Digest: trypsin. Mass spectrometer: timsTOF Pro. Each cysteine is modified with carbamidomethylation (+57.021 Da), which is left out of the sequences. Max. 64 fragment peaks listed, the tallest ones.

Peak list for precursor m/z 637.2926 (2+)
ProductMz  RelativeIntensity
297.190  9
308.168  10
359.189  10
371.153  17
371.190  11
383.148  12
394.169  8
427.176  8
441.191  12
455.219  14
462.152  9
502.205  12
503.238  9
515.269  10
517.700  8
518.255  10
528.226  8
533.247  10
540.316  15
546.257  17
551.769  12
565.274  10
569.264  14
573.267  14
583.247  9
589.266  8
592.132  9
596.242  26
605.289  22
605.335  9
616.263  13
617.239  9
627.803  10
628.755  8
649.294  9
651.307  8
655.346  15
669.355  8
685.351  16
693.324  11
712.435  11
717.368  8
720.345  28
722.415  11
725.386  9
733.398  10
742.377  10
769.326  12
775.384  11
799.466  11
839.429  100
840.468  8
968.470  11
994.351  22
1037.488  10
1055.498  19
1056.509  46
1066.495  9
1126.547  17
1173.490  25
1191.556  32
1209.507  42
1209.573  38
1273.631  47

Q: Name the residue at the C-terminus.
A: Lysine, i.e. K.

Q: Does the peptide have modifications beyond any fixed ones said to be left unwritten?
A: Yes. To report: oxidation on M1.

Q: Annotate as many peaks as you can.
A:
- y4+, 540.316
- y5+ +D, 655.346
- y6+ +S, 742.377
- y7+ +P, 839.429
- y8+ +E, 968.470
- y9+ +S, 1055.498
- y10+ +A, 1126.547
- y9-H2O+, 1037.488
- b4-CH4SO+, 371.153
- parent-CH4SO++, 605.289

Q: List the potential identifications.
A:
1) M(ox)ASEPSDVFFK (0.99)

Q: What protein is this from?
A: Collagen alpha-3(VI) chain (A0A8C7T7K8, Oncorhynchus mykiss), residues 5448 to 5458 (not unique: other genes encoding it, 14).

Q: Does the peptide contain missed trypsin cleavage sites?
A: It has none.

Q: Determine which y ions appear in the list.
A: y4, y5, y6, y7, y8, y9 and y10.

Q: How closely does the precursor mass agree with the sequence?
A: Calculation gives m/z 637.2921, hence an error of +0.8 ppm.